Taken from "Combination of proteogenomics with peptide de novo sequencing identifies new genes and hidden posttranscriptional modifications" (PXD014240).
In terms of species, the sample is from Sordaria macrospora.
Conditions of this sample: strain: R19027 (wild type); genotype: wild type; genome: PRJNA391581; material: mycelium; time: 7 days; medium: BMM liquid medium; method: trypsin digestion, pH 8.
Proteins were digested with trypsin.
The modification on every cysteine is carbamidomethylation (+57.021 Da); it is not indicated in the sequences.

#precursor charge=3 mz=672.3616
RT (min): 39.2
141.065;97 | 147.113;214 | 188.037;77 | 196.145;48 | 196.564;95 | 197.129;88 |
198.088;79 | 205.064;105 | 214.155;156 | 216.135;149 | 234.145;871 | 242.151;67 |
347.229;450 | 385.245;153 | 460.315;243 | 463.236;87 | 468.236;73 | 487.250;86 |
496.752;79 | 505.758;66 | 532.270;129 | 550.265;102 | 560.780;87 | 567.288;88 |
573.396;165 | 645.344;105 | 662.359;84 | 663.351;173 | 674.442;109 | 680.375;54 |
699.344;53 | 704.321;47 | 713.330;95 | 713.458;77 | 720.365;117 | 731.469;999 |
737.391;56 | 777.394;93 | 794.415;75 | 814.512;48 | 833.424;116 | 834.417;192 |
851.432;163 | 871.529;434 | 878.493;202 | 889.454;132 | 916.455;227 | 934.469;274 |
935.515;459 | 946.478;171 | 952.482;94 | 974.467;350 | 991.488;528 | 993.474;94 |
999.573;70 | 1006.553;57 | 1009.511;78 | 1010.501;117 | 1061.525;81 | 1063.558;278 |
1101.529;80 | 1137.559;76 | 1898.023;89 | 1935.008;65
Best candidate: QITHSLGGGTGAGM(ox)GTLLISK
Posterior probability: 99%
Modifications: oxidation on M14; Formula: C85H147N25O29S; Matched intensity: 75%; Backbone bonds with an ion: 17 of 20; Residues whose order the peaks leave open: Q1-I2, T3-S5
Peak identities: y(1) = 147.113, internal-GM(ox) = 205.064, a(2) = 214.155, y(2)-18 = 216.135, y(2) = 234.145, b(2) = 242.151, y(3) = 347.229, internal-GTLL = 385.245, y(4) = 460.315, b(4)-17 = 463.236, b(10)-17(2+) = 468.236, b(11)-17(2+) = 496.752, b(12)-17(2+) = 532.270, b(5)-17 = 550.265, b(13)-17(2+) = 560.780, b(5) = 567.288, y(5) = 573.396, b(6)-18 = 662.359, b(6)-17 = 663.351, y(6) = 674.442, b(6) = 680.375, b(16)-17(2+) = 713.330, y(7)-18 = 713.458, b(7)-17 = 720.365, y(7) = 731.469, b(7) = 737.391, b(8)-17 = 777.394, b(8) = 794.415, b(9)-18 = 833.424, b(9)-17 = 834.417, b(9) = 851.432, y(9)-64 = 871.529, y(8) = 878.493, b(10)-18 = 934.469, y(9) = 935.515, b(10) = 952.482, b(11)-18 = 991.488, y(10) = 1006.553, b(11) = 1009.511, b(13) = 1137.559